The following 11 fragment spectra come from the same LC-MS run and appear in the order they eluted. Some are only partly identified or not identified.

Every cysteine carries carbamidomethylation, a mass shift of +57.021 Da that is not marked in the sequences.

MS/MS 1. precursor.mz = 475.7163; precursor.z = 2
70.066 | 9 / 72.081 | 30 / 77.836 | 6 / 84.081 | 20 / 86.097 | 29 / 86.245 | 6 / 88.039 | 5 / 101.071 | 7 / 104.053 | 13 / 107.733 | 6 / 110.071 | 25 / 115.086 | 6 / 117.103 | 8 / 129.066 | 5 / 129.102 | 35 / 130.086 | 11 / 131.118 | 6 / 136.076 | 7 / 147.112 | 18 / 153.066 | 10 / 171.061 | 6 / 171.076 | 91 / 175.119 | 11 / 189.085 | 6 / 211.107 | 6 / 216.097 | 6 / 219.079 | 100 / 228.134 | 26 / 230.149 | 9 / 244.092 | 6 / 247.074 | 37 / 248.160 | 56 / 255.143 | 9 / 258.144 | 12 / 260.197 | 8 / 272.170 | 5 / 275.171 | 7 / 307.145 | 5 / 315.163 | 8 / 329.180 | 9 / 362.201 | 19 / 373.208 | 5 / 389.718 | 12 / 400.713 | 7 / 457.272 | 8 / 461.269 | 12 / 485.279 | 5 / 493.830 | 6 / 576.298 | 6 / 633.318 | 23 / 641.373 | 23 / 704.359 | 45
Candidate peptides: {"DMAGDVSQK": "99%"}
From protein: Uncharacterized protein (ASPBRDRAFT_119451, A0A1L9USW0)
What each peak is: Imm-V (72.08); Imm-K-NH3 (84.08); a1 (88.04); Imm-Q (101.07); Imm-M (104.05); y1-H2O (129.10); y1-NH3 (130.09); y1 (147.11); a2 (219.08); int AGD (244.09); b2 (247.07); y2-NH3 (258.14); y2 (275.17); int VSQ (315.16); y3 (362.20); y4 (461.27); y5 (576.30); y6 (633.32); y7 (704.36)

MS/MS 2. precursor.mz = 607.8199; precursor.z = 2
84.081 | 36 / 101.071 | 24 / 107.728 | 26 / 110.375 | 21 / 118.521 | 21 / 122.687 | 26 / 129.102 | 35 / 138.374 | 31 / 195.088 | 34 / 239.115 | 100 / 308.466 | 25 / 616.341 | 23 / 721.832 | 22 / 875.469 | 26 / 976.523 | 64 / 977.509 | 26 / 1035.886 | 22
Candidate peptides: {"THTQVLISCR": "60%"}
What each peak is: Imm-Q (101.07); b2 (239.12); y7 (875.47); y8 (976.52)

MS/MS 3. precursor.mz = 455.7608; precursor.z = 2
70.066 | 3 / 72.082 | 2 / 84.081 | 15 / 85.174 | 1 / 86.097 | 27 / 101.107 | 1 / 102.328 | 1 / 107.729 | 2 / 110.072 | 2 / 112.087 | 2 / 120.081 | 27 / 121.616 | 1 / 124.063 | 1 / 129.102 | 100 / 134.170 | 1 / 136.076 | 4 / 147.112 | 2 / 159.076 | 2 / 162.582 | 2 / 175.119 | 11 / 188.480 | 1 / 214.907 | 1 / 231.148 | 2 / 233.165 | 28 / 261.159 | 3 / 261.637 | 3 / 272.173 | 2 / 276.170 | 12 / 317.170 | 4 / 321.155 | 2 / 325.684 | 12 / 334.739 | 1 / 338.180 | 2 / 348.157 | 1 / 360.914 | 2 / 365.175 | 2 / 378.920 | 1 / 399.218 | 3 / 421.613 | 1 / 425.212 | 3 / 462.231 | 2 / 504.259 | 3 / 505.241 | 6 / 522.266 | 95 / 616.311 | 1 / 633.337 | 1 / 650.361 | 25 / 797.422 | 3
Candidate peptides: {"LFKPSYR": "99%"}
From protein: Nucleoside phosphorylase domain-containing protein (ASPBRDRAFT_656341, A0A1L9V2I8)
What each peak is: Imm-P (70.07); Imm-K-NH3 (84.08); Imm-L/I (86.10); Imm-K (101.11); Imm-R-NH3 (112.09); Imm-F (120.08); Imm-Y (136.08); y1 (175.12); a2 (233.17); b2 (261.16); y4^2 (261.64); int FK (276.17); y5-NH3^2 (317.17); y2-NH3 (321.16); y5^2 (325.68); y2 (338.18); int PSY (348.16); y6^2 (399.22); y3 (425.21); y4-H2O (504.26); y4-NH3 (505.24); y4 (522.27); y5-NH3 (633.34); y5 (650.36); y6 (797.42)

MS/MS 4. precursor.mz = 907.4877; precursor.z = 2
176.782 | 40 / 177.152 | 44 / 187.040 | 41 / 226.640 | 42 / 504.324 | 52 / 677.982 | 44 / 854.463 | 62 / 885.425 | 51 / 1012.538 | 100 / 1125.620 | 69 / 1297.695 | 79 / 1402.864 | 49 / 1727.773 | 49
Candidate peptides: {"ATTTAATAIASPTPISPSR": "60%"}
What each peak is: y8 (854.46); y10 (1012.54); y11 (1125.62); y13 (1297.70)

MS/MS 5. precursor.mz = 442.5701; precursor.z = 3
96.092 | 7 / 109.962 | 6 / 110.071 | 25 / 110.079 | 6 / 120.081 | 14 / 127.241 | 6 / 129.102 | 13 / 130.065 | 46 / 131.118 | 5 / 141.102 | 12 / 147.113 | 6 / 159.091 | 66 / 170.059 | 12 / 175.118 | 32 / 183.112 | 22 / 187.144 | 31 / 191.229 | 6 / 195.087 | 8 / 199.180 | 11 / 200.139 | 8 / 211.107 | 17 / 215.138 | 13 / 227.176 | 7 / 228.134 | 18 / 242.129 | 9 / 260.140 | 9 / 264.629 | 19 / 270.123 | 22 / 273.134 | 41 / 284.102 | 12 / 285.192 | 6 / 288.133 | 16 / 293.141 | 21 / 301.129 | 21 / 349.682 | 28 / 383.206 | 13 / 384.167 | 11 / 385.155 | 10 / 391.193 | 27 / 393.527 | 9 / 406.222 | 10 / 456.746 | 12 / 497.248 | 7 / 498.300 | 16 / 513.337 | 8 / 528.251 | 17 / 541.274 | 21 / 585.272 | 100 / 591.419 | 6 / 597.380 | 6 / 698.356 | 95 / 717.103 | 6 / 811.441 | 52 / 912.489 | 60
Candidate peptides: {"INWTIIGHSER": "99%"}
From protein: Triosephosphate isomerase (ASPBRDRAFT_165916, A0A1L9UZR2)
What each peak is: Imm-H (110.07); Imm-W (159.09); y1 (175.12); int TI-CO (187.14); int GH (195.09); int II-CO (199.18); a2 (200.14); b2-NH3 (211.11); int TI (215.14); int II (227.18); b2 (228.13); int WT-CO (260.14); y4^2 (264.63); int WT-H2O (270.12); int NW-CO (273.13); int WT (288.13); y5^2 (293.14); int NW (301.13); y6^2 (349.68); y3 (391.19); y7^2 (406.22); y8^2 (456.75); b4-H2O (497.25); y4 (528.25); y9-NH3^2 (541.27); y5 (585.27); y6 (698.36); y7 (811.44); y8 (912.49)

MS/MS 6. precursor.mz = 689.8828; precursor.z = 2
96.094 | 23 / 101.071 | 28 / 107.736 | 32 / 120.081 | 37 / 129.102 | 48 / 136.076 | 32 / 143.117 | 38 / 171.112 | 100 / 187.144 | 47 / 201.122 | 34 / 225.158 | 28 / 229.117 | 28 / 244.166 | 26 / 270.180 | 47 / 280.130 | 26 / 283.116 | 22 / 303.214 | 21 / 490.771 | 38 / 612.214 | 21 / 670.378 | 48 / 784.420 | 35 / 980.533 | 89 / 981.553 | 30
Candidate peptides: {"VAVEPVNPSELPK": "99%"}
From protein: 116 kDa U5 small nuclear ribonucleoprotein component (ASPBRDRAFT_54833, A0A1L9UIM7)
What each peak is: y1-H2O (129.10); a2 (143.12); b2 (171.11); int VE-CO (201.12); int VE (229.12); y2 (244.17); b3 (270.18); y9^2 (490.77); y6 (670.38); y7 (784.42); y9 (980.53)

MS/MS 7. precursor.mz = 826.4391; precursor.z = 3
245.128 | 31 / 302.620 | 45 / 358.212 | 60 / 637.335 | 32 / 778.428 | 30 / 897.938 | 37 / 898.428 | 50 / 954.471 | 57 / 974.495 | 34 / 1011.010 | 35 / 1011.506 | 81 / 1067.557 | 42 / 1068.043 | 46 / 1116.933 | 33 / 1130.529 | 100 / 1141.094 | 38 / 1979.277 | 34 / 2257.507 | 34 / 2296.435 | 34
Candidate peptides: {"VPFLILGNKIDHPDAVSEDELR": "90%"}
From protein: Small COPII coat GTPase SAR1 (ASPBRDRAFT_120567, A0A1L9UTL6)
What each peak is: int PFL (358.21); y16^2 (897.94); y17^2 (954.47); y18^2 (1011.01); y18^2 M+1 (1011.51); y19^2 (1067.56); y10 (1130.53); y20^2 (1141.09)

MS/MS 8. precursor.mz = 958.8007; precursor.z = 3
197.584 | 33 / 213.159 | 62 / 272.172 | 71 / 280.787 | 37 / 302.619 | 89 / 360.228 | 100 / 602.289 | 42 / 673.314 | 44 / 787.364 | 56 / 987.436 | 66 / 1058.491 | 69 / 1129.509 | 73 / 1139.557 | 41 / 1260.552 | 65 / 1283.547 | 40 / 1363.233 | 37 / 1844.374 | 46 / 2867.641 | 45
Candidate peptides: {"VIFLPAM[+15.9949]NQTVQQQMAAAENAGEGPSR": "85%"}
From protein: Band 7 domain-containing protein (ASPBRDRAFT_26418, A0A1L9UWD1)
What each peak is: b2 (213.16); b3 (360.23); y6 (602.29); y7 (673.31); y8 (787.36); y10 (987.44); y11 (1058.49); y12 (1129.51); y13 (1260.55)

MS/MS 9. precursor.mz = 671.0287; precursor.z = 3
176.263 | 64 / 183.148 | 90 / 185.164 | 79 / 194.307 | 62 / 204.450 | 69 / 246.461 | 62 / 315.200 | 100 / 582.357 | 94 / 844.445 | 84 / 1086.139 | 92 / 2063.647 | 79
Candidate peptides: {"IVSTADAAIDPIDFPVAPAK": "60%"}
What each peak is: a2 (185.16); y3 (315.20); y6 (582.36); y8 (844.45)

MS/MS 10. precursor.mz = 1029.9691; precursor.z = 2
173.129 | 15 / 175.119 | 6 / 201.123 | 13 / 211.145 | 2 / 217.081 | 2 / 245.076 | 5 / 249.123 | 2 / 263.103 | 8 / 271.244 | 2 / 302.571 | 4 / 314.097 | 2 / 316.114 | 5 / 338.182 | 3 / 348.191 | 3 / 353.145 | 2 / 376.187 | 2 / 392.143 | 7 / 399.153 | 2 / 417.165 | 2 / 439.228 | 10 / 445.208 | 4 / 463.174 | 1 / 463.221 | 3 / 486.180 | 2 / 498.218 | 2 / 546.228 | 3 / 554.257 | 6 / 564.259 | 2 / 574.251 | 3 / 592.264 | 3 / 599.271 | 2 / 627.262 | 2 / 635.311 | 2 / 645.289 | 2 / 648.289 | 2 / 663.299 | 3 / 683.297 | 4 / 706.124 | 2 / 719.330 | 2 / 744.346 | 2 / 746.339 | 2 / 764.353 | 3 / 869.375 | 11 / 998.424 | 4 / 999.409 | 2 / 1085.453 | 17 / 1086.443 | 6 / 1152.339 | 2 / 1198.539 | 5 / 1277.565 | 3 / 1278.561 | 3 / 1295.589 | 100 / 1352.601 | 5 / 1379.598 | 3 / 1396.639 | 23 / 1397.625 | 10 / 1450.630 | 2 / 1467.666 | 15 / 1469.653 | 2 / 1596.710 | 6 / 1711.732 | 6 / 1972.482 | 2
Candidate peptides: {"SLFDEATPISEWEDTYR": "99%"}
From protein: Uncharacterized protein (ASPBRDRAFT_137436, A0A1L9U4Y3)
What each peak is: a2 (173.13); y1 (175.12); b2 (201.12); int PI (211.15); int SE (217.08); int DE (245.08); int FD (263.10); int DEA (316.11); y2 (338.18); b3 (348.19); int LFD (376.19); int FDE (392.14); y3 (439.23); b4-H2O (445.21); b4 (463.22); y4 (554.26); b5-H2O (574.25); b5 (592.26); b6-H2O (645.29); y10^2 (648.29); b6 (663.30); y5 (683.30); b7-H2O (746.34); b7 (764.35); y6 (869.38); y7 (998.42); y8 (1085.45); y9 (1198.54); y10-H2O (1277.57); y10-NH3 (1278.56); y10 (1295.59); y11-NH3 (1379.60); y11 (1396.64); y12-NH3 (1450.63); y12 (1467.67); y13 (1596.71); y14 (1711.73)

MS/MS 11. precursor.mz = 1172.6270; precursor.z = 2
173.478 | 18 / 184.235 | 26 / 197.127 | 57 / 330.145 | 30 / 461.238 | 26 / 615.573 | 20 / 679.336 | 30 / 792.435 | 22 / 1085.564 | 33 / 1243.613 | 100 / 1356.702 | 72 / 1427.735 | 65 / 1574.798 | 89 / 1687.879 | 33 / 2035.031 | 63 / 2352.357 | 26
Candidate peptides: {"VPIPSYLFALASGDISEAAIGPR": "90%"}
From protein: Leukotriene A(4) hydrolase (ASPBRDRAFT_200201, A0A1L9U763)
What each peak is: b2 (197.13); int IPSY (461.24); int PSYLFA (679.34); y11 (1085.56); y13 (1243.61); y14 (1356.70); y15 (1427.74); y16 (1574.80); y17 (1687.88); y20 (2035.03)

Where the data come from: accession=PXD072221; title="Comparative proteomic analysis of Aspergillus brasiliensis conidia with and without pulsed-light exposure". The analysed material came from Aspergillus brasiliensis CBS 101740. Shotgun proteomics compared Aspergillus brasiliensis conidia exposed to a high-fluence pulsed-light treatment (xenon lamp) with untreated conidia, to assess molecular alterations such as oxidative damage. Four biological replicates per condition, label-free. Sample details: strain: CBS 101740; material: conidia; treatment: pulsed light; dose: 1.24 J/cm2. Protein cleavage by trypsin. MS used: Q Exactive HF.